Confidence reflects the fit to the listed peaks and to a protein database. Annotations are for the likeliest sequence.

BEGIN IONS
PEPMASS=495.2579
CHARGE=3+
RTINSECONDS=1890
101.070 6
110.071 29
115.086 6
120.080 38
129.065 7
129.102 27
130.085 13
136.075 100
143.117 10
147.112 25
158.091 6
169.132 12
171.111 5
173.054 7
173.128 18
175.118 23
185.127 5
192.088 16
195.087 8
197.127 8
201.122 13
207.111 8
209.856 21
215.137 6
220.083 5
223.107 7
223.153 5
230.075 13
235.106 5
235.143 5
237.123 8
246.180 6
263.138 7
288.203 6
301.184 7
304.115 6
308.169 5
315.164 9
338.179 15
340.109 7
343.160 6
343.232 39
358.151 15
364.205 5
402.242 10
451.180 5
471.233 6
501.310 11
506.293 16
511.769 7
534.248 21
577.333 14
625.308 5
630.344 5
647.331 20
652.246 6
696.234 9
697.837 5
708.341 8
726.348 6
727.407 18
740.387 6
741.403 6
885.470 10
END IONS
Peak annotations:
mz,ion
147.112,y1 +K
246.180,y2 +V
343.232,y3 +P
506.293,y4 +Y
577.333,y5 +A
740.387,y6 +Y
358.151,b3 +YGH
471.233,b4 +I
129.102,y1-H2O
130.085,y1-NH3
625.308,b6-H2O
726.348,b7-H2O
308.169,internal GHI
110.071,imm H
136.075,imm Y
Top candidate: YGHIATTYAYPVK
Probability: 0.99
Modifications: none | Bond coverage: 8 of 12 | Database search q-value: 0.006 | Precursor neutral mass: 1482.752 Da | Order taken from the database: Y1-H3, A5-T7

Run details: The digestion used trypsin. Data acquired on Q Exactive HF-X.